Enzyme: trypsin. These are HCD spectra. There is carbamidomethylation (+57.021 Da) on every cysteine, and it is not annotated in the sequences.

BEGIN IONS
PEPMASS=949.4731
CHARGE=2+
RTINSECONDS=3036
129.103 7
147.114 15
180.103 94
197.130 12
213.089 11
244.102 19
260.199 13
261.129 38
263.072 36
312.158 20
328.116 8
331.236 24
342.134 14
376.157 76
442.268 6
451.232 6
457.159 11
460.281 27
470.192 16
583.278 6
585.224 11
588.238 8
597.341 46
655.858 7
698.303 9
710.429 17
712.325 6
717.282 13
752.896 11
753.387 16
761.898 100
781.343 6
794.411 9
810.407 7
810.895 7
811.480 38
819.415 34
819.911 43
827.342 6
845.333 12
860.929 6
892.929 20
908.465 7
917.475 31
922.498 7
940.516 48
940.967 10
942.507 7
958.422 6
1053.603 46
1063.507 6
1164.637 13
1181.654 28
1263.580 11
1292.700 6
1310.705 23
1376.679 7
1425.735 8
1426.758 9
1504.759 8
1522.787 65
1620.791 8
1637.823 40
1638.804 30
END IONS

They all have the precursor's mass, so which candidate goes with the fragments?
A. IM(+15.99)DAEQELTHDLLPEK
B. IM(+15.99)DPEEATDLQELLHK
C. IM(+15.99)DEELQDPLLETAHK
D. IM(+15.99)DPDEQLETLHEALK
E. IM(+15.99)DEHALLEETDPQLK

D
How many b and y ions match? 8 for A, 9 for B, 9 for C, 23 for D and 9 for E.

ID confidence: confident, 99%
Ions assigned:
* 129.103 = y1-H2O
* 147.114 = y1
* 197.130 = b2-CH4SO
* 213.089 = int(DP)
* 260.199 = y2
* 261.129 = b2
* 263.072 = int(M(+15.99)D)
* 312.158 = b3-CH4SO
* 328.116 = int(DPD)
* 331.236 = y3
* 342.134 = int(PDE)
* 376.157 = b3
* 442.268 = y4-H2O
* 451.232 = int(LHEA)
* 457.159 = int(DPDE)
* 460.281 = y4
* 470.192 = int(PDEQ)
* 583.278 = int(PDEQL)
* 588.238 = b5
* 597.341 = y5
* 655.858 = y11²⁺
* 710.429 = y6
* 712.325 = int(PDEQLE)
* 717.282 = b6
* 752.896 = y13-H2O²⁺
* 753.387 = y13-NH3²⁺
* 761.898 = y13²⁺
* 781.343 = b7-CH4SO
* 810.407 = y14-H2O²⁺
* 810.895 = y14-NH3²⁺
* 811.480 = y7
* 819.415 = y14²⁺
* 819.911 = y14²⁺ 13C
* 860.929 = y15-CH4SO²⁺
* 892.929 = y15²⁺
* 917.475 = precursor-CH4SO²⁺
* 922.498 = y8-H2O
* 940.516 = y8
* 940.967 = precursor-NH3²⁺
* 958.422 = b8
* 1053.603 = y9
* 1164.637 = y10-NH3
* 1181.654 = y10
* 1292.700 = y11-H2O
* 1310.705 = y11
* 1425.735 = y12
* 1522.787 = y13
* 1620.791 = y14-NH3
* 1637.823 = y14